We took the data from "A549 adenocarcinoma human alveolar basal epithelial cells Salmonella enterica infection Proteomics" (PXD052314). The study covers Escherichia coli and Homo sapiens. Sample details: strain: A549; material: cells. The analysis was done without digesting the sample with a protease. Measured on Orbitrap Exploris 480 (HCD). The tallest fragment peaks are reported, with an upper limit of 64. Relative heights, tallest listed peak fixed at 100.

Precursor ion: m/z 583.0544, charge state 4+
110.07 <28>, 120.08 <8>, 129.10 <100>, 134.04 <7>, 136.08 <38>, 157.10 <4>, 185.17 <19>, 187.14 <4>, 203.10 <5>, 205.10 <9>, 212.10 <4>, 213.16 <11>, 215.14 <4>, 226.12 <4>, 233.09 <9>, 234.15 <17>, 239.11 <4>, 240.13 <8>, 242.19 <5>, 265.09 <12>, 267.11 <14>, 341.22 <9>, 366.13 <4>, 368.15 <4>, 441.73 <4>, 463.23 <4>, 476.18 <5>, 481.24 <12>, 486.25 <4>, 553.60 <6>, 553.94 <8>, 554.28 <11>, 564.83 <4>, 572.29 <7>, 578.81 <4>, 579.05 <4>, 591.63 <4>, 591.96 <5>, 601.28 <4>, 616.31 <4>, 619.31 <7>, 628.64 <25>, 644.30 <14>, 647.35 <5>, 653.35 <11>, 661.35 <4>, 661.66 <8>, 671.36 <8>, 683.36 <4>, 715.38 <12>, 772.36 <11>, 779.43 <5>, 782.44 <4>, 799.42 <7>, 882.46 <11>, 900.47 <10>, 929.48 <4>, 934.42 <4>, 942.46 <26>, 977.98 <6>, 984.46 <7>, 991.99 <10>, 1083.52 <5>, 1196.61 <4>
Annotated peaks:
m/z 110.07: Imm-H
m/z 120.08: Imm-F
m/z 136.08: Imm-Y
m/z 185.17: internal-VI-CO
m/z 213.16: internal-VI
m/z 215.14: y4-NH3++
m/z 226.12: internal-PQ
m/z 234.15: y2
m/z 239.11: a2
m/z 242.19: internal-IK
m/z 267.11: b2
m/z 341.22: internal-QVI
m/z 368.15: b3
m/z 441.73: b7-H2O++
m/z 463.23: b4-H2O
m/z 481.24: b4
m/z 486.25: b8++
m/z 553.60: b14+++
m/z 553.94: b14+++ M+1
m/z 564.83: y10++
m/z 601.28: b10++
m/z 616.31: a5
m/z 628.64: b16+++
m/z 644.30: b5
m/z 661.66: b17+++
m/z 715.38: y13++
m/z 772.36: b6
m/z 779.43: y14++
m/z 882.46: b7-H2O
m/z 900.47: b7
m/z 942.46: b16++
m/z 991.99: b17++
Putative peptide: HETLYQKADDGRPFPQVIKS
Confidence: 0.99
Other possibilities: none close
Mods: none
Monoisotopic mass: 2328.1862 Da
Precursor error: +1.0 ppm
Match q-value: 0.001
Protein's organism: Homo sapiens
Observed mass: 2328.188 Da